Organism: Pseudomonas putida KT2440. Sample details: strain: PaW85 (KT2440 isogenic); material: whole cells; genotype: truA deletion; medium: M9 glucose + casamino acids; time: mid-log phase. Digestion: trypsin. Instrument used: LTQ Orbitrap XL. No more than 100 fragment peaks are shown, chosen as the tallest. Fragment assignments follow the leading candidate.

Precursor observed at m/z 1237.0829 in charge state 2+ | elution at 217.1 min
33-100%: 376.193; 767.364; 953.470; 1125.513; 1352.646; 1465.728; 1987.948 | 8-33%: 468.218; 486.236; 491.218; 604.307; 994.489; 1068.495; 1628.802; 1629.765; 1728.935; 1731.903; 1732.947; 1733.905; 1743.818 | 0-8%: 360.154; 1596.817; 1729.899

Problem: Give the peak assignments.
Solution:
- y3 +NSR, 376.193
- y4 +D, 491.218
- y5 +L, 604.307
- y6 +Y, 767.364
- y8 +SV, 953.470
- y9 +D, 1068.495
- y10 +G, 1125.513
- y12 +NL, 1352.646
- y13 +I, 1465.728
- y14 +Y, 1628.802
- y15 +D, 1743.818
- y17 +PF, 1987.948
- y17^2+, 994.489
- b5, 486.236
- b5-18, 468.218
- int(PFD), 360.154

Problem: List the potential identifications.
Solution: VNGNTPFDYINLGDSVYLDNSR
Confidence: 0.99